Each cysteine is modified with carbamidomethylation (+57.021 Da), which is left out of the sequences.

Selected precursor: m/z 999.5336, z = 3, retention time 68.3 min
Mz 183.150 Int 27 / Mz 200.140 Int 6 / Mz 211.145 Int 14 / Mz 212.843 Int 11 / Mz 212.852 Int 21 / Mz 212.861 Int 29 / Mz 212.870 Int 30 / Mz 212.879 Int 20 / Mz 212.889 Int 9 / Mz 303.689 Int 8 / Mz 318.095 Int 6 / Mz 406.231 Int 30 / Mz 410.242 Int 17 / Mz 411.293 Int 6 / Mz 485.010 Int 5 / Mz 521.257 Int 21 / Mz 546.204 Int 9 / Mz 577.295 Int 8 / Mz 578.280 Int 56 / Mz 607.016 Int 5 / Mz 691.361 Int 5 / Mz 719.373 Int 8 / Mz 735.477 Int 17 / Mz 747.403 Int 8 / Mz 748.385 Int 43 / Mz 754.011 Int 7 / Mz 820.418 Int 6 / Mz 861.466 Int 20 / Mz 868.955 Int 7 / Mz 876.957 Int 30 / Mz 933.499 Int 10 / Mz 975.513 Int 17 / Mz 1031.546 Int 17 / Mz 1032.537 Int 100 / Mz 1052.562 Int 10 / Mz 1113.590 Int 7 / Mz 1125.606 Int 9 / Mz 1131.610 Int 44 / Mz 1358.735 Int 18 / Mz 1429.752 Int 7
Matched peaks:
mz,ion
406.231,y4
521.257,y5
578.280,y6
691.361,y7
748.385,y8
861.466,y9
975.513,y10
1032.537,y11
1131.610,y12
1358.735,y14
1429.752,y15
211.145,b2
735.477,b7
1052.562,b10
876.957,b17++
933.499,b18++
1113.590,y12-H2O
183.150,a2
318.095,internal SDD
410.242,internal PPSK
Proposed peptide: LPPSKLVSDDLDSSLANLVGNLGIGN[Deamidated]GTTK
How sure: firm
Modifications: deamidation on N26 | Intensity explained: 68% | From protein: Phosphatidylinositol-binding clathrin assembly protein (PICALM, Q13492) | Position in protein: 530-559 | Taxon: Homo sapiens | Neutral mass: 2995.579 Da | Order not fixed by the main ion series: L1-P2, P3-V7, S8-D10, L11-L15, G27-K30

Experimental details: Antibody cross-linked to CNBr-activated Sepharose 4B, pull-down from membrane or nuclear extracts; target band excised from Coomassie-stained SDS-PAGE, in-gel digested; LC-MS/MS on Q Exactive or LTQ Orbitrap Velos. Recorded for this sample: material: SDS-PAGE gel band of immunoprecipitate; treatment: immunoprecipitation with monoclonal antibody; extract: antibody pull-down, in-gel digest. The proteins were cleaved with trypsin. Fragmentation mode: HCD.